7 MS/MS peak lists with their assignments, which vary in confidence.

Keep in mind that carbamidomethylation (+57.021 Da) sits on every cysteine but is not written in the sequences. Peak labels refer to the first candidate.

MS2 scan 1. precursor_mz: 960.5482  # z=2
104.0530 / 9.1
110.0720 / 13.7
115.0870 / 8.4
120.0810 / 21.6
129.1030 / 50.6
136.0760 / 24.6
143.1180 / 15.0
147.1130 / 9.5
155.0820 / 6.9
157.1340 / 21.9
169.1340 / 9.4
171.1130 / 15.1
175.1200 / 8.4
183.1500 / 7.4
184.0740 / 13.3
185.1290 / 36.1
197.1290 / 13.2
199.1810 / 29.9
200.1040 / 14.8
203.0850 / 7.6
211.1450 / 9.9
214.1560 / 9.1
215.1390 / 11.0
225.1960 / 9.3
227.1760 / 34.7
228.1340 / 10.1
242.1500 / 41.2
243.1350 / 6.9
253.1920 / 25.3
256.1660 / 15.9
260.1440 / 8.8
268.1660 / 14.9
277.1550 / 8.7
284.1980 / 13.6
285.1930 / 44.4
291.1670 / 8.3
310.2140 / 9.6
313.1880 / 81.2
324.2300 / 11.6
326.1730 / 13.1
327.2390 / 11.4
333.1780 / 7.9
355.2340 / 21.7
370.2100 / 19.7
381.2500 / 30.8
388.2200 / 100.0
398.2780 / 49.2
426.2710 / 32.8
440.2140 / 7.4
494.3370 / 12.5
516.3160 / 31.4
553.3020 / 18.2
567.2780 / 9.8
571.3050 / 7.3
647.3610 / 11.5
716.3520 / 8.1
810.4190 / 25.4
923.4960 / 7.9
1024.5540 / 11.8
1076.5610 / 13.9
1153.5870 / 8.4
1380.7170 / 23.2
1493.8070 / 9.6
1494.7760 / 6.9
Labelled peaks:
388.2200  y4
313.1880  b4
129.1030  y1-H2O
398.2780  a5
285.1930  a4
242.1500  internal-AGI
185.1290  b2
227.1760  internal-IL
426.2710  b5
516.3160  y5
199.1810  internal-IL-CO
810.4190  y7
136.0760  imm. Y
1380.7170  y13
157.1340  a2
355.2340  internal-AGIL
370.2100  y4-H2O
256.1660  b3
171.1130  internal-GI
143.1180  internal-GI-CO
200.1040  internal-AAG
284.1980  internal-GIL
197.1290  internal-TI-H2O
1024.5540  y9
647.3610  y6
215.1390  internal-TI
228.1340  internal-LGG
1493.8070  y14
147.1130  y1
104.0530  imm. M
260.1440  internal-MK
277.1550  internal-IY
1153.5870  y10
291.1670  y3
923.4960  y8
155.0820  internal-PG
243.1350  internal-LE
Putative peptide: LAAGILGGLETIYMKPGSK via the M+1 peak, highly likely
Theoretical neutral mass: 1918.0598 Da; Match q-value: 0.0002; Species: Neurospora crassa

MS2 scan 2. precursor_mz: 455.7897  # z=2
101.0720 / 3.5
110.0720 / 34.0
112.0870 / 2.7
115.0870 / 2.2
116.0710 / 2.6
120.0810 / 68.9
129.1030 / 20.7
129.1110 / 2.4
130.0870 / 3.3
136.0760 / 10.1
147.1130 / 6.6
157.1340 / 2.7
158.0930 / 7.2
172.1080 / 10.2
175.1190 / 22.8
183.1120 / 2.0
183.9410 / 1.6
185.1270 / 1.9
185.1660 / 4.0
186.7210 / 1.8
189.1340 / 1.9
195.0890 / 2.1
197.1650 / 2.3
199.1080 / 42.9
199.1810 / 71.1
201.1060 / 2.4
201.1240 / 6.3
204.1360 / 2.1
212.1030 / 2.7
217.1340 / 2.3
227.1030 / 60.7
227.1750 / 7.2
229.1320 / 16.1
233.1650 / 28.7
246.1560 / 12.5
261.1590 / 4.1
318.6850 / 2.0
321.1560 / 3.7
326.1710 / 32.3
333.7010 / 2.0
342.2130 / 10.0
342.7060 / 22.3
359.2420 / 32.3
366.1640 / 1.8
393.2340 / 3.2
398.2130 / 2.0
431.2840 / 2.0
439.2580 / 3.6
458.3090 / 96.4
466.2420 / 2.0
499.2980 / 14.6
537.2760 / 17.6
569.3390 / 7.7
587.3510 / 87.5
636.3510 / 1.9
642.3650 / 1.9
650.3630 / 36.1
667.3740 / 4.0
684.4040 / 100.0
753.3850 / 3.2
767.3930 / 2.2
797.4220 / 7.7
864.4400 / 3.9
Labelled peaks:
684.4040  y6
458.3090  y4
587.3510  y5
199.1810  a2
227.1030  internal-PE
199.1080  internal-PE-CO
326.1710  internal-PEV
359.2420  y3
342.7060  y6^2+
229.1320  y2-NH3
246.1560  y2
172.1080  y1-NH3
342.2130  y3-NH3
569.3390  y5-H2O
227.1750  b2
667.3740  y6-NH3
439.2580  internal-IPEV
333.7010  y6-H2O^2+
189.1340  y1
Putative peptide: LIPEVIGR[Methyl], highly likely
Theoretical neutral mass: 909.5648 Da; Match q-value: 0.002; Species: Neurospora crassa

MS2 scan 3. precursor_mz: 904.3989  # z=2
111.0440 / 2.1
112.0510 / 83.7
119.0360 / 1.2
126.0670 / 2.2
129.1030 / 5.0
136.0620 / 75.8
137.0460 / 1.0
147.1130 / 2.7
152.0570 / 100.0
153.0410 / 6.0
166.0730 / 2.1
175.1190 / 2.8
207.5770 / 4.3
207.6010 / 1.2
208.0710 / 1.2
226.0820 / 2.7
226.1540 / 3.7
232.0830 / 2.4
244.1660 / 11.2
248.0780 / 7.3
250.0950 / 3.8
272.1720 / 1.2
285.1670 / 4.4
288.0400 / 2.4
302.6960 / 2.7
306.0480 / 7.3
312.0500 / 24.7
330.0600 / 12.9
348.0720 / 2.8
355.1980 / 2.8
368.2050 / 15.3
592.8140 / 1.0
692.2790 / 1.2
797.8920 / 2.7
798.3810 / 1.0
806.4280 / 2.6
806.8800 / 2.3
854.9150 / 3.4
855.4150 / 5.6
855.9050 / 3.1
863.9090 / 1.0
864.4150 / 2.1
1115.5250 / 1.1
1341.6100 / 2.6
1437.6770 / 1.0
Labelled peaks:
368.2050  b3-H3PO4
244.1660  y2
855.4150  parent-H3PO4^2+ 13C
129.1030  y1-H2O
285.1670  b2
226.1540  y2-H2O
854.9150  parent-H3PO4^2+
355.1980  y3-H2O
147.1130  y1
1341.6100  y12
692.2790  b5
1115.5250  y10
Putative peptide: RQT[Phospho]PEPENATTEEPK via the M+1 peak, highly likely
Theoretical neutral mass: 1805.7833 Da; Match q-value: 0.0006; Species: Neurospora crassa

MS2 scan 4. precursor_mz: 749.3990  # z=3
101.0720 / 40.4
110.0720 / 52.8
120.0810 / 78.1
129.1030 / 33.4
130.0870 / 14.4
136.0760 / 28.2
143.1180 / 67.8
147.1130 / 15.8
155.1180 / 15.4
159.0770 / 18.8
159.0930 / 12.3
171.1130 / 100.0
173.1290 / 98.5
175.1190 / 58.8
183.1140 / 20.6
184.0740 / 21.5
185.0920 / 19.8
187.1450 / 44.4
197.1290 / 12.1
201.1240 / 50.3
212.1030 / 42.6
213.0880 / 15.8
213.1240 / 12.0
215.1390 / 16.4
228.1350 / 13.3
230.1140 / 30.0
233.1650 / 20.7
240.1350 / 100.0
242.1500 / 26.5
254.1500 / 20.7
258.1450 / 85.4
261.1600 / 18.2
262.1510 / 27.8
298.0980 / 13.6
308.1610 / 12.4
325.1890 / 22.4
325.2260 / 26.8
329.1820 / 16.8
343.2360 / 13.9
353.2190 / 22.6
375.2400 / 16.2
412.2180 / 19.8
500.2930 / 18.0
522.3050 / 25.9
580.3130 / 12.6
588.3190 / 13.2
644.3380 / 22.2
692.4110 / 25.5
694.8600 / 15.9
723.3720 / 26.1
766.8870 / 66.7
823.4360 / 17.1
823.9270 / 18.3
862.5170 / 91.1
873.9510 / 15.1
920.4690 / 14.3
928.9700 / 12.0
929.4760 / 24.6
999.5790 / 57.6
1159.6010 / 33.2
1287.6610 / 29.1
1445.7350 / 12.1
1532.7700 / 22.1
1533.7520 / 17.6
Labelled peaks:
171.1130  b2
240.1350  b3-H2O
173.1290  internal-SI-CO
862.5170  y8
258.1450  b3
120.0810  imm. F
143.1180  a2
766.8870  y15^2+
175.1190  y1
999.5790  y9
110.0720  imm. H
201.1240  internal-SI
187.1450  internal-TI-CO
212.1030  internal-QT-H2O
101.0720  imm. Q
1159.6010  y10
230.1140  internal-QT
1287.6610  y12
262.1510  y2
242.1500  internal-IQ
723.3720  y14^2+
522.3050  y4
692.4110  y6
929.4760  y18-NH3^2+
353.2190  b4-H2O
644.3380  y12^2+
1532.7700  y15
233.1650  internal-LF-CO
183.1140  internal-SI-H2O
159.0770  internal-AS
261.1600  internal-LF
500.2930  y9^2+
823.4360  y16^2+
329.1820  internal-SIQ
215.1390  internal-TI
375.2400  y3
694.8600  y13^2+
873.9510  y17^2+
298.0980  internal-CH
228.1350  internal-LGG
580.3130  y10^2+
1445.7350  y14
197.1290  internal-TI-H2O
928.9700  y18-H2O^2+
Putative peptide: VASIQTISGTGACHLGGLFLSR via the M+1 peak, almost certain
Theoretical neutral mass: 2244.1685 Da; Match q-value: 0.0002; Species: Neurospora crassa

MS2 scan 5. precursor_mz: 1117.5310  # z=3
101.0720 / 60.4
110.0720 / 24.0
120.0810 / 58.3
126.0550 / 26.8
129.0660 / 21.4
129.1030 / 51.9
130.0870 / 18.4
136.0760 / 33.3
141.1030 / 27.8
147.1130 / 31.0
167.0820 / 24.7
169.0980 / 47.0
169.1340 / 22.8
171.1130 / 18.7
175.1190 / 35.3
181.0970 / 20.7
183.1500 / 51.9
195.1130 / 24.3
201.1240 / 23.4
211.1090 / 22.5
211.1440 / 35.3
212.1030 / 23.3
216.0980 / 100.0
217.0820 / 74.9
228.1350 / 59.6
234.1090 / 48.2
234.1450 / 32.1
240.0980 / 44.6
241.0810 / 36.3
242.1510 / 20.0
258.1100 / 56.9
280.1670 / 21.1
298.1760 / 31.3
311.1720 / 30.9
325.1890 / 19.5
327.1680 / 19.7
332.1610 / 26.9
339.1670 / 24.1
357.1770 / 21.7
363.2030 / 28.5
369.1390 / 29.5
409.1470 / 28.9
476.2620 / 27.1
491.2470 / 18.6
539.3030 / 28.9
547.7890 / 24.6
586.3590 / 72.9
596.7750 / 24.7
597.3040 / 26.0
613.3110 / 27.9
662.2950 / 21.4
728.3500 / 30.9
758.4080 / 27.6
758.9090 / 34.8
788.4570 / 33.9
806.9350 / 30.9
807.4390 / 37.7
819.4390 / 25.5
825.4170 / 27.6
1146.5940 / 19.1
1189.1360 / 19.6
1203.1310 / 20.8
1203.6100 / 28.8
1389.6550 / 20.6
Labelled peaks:
216.0980  y2-H2O
217.0820  y2-NH3
101.0720  imm. Q
234.1090  y2
539.3030  b5-H3PO4
613.3110  b12-H3PO4^2+
596.7750  b11^2+
547.7890  b11-H3PO4^2+
662.2950  b12^2+
1203.1310  b24-H3PO4^2+
1146.5940  b23-H3PO4^2+
491.2470  b10-H3PO4^2+
Putative peptide: KRGQS[Phospho]GQGAELMPVADRPSTATALQEQEVQS via the M+1 peak, about even

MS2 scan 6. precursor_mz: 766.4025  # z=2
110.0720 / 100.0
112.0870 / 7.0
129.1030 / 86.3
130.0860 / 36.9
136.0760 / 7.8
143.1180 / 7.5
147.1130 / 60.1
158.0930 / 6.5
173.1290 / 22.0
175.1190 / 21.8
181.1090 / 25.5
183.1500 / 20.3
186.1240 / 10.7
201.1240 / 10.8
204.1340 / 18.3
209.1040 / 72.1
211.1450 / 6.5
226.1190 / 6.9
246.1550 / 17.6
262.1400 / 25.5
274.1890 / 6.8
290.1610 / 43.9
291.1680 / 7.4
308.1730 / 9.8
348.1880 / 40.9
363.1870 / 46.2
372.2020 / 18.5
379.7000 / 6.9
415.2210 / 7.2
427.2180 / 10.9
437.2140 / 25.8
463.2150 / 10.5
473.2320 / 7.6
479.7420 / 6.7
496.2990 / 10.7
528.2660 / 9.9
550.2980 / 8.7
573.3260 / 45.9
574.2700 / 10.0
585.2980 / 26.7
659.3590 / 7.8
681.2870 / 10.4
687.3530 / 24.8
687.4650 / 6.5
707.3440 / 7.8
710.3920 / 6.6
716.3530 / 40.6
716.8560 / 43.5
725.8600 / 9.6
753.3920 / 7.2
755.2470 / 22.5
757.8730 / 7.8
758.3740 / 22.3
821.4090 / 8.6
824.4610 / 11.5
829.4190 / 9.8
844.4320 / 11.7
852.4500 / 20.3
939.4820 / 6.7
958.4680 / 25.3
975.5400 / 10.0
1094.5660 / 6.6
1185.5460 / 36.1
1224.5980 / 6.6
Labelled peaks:
110.0720  imm. H
129.1030  y1-H2O
209.1040  b2
147.1130  y1
363.1870  y3
573.3260  y5
290.1610  b3-H2O
130.0860  y1-NH3
437.2140  b4
181.1090  a2
262.1400  y2
958.4680  b9
687.3530  b6
183.1500  internal-PI-CO
844.4320  y8
427.2180  internal-PITD
574.2700  b5
528.2660  b10^2+
308.1730  b3
829.4190  b8
659.3590  a6
415.2210  b8^2+
379.7000  b7^2+
479.7420  b9^2+
1094.5660  y10
211.1450  internal-PI
Putative peptide: HAVEHLAAEPITDK via the M+1 peak, almost certain
Theoretical neutral mass: 1529.7838 Da; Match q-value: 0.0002; Species: Neurospora crassa

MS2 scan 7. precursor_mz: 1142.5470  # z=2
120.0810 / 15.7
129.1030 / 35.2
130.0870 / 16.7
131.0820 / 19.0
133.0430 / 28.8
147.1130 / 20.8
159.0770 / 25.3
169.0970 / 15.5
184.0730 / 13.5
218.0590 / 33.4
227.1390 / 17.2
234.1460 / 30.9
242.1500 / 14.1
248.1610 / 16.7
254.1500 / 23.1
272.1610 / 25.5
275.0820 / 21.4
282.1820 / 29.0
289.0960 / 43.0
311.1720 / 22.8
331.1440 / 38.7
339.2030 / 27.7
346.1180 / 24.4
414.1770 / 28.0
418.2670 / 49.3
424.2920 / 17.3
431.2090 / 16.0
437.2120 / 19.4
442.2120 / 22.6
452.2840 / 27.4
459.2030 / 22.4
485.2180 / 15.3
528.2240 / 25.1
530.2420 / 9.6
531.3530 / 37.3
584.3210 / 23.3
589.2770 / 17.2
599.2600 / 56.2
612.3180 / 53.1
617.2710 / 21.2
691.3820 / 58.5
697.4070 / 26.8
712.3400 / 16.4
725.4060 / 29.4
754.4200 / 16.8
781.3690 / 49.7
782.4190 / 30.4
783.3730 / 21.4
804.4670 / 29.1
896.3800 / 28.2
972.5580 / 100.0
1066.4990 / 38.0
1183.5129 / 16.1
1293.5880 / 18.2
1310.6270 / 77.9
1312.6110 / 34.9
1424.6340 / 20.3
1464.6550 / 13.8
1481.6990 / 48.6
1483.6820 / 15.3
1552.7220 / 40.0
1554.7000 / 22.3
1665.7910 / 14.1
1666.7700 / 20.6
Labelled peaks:
1310.6270  y11
599.2600  b7-H2O
781.3690  y6
1481.6990  y13
289.0960  internal-CGA
1552.7220  y14
331.1440  internal-LGC
1066.4990  y9
129.1030  y1-H2O
234.1460  y2
133.0430  imm. C(cam)
272.1610  b3
159.0770  b2
528.2240  b6-H2O
346.1180  internal-GCGA
254.1500  b3-H2O
311.1720  b4-H2O
275.0820  internal-GCG
783.3730  b9-H2O
617.2710  b7
147.1130  y1
131.0820  a2
1293.5880  y11-NH3
589.2770  a7
130.0870  y1-NH3
712.3400  b8-H2O
120.0810  imm. F
1483.6820  b16-H2O
242.1500  internal-ALG
1665.7910  y15
1464.6550  y13-NH3
Putative peptide: SALGCGALAGNPFGIDREMMSK via the M+2 peak, almost certain
Theoretical neutral mass: 2281.0653 Da; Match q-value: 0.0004; Species: Neurospora crassa

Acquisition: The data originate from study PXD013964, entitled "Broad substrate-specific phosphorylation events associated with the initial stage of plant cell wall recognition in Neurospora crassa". Organism of origin: Neurospora crassa. Enzymatic digestion was performed using trypsin. The measurements were made on Q Exactive.